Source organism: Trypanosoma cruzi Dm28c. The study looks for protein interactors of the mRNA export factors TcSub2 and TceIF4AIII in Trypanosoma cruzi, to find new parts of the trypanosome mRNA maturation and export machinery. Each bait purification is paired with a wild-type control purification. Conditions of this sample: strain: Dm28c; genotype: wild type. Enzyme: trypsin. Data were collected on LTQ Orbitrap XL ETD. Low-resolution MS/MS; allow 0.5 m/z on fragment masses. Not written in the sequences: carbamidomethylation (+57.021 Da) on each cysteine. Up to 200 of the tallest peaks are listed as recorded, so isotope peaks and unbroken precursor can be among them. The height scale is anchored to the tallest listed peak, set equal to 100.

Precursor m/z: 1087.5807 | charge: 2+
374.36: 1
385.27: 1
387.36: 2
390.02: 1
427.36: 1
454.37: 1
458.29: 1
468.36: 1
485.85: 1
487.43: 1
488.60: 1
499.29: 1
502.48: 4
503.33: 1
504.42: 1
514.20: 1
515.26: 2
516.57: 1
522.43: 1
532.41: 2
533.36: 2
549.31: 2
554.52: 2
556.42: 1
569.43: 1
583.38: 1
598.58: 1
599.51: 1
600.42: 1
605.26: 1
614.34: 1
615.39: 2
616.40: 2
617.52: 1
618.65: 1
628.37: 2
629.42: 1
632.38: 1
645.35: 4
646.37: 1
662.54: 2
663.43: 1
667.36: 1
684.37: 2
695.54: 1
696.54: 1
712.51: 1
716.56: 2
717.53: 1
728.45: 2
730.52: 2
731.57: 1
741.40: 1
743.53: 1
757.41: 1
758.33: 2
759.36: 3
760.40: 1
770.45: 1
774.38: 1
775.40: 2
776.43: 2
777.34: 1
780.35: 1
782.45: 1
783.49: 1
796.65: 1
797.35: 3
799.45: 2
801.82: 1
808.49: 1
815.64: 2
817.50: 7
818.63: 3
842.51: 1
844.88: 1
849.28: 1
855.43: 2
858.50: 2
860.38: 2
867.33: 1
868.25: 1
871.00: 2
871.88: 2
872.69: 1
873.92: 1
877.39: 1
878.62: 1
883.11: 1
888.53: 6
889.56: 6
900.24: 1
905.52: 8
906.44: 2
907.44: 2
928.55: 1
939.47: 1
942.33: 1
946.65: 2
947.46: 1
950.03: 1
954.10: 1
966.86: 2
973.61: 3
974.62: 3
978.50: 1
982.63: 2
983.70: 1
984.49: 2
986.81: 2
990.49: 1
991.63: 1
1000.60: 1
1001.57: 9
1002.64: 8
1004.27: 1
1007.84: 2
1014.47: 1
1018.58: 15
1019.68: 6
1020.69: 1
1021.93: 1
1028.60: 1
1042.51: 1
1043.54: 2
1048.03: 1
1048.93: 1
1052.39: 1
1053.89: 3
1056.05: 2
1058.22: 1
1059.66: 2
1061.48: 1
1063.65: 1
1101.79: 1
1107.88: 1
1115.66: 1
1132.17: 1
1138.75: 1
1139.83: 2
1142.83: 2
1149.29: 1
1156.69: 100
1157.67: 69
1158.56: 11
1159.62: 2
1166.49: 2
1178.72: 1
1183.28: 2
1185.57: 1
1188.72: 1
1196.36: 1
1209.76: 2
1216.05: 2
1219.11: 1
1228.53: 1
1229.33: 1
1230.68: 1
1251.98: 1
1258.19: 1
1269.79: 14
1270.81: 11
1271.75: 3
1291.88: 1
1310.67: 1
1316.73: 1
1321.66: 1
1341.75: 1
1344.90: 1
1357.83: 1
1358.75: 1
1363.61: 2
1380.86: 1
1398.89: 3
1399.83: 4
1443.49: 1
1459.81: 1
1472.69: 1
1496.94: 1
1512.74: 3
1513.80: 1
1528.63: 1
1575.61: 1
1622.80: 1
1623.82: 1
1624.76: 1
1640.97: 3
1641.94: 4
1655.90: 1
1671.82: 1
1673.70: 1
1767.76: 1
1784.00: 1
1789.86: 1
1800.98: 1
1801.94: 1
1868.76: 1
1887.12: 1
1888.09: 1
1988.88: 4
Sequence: FLICQNEIPLETTLDVLR
Confidence: confident
Lower-ranked matches: nothing close
Modified residues: only the fixed ones; Calculated mass: 2173.1453 Da; Precursor mass error: +0.7 ppm; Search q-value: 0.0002; Protein: Ribokinase (TCDM_01953, V5BXE5); Precursor neutral mass: 2173.147 Da
Ions assigned: {"1156.69": "y10", "1157.67": "y10+i", "1018.58": "b8", "1269.79": "y11", "1270.81": "y11+i", "1001.57": "b8-NH3", "905.52": "b7", "817.50": "y7", "888.53": "b7-NH3", "1019.68": "b8+i", "645.35": "b5-NH3", "502.48": "y4", "818.63": "y7+i", "1640.97": "y14", "1512.74": "y13", "759.36": "b6-NH3", "1398.89": "y12", "758.33": "b6-H2O", "776.43": "b6", "946.65": "y8", "906.44": "b7+i", "1513.80": "y13+i", "760.40": "b6-NH3+i", "646.37": "b5-NH3+i", "947.46": "y8+i", "503.33": "y4+i"}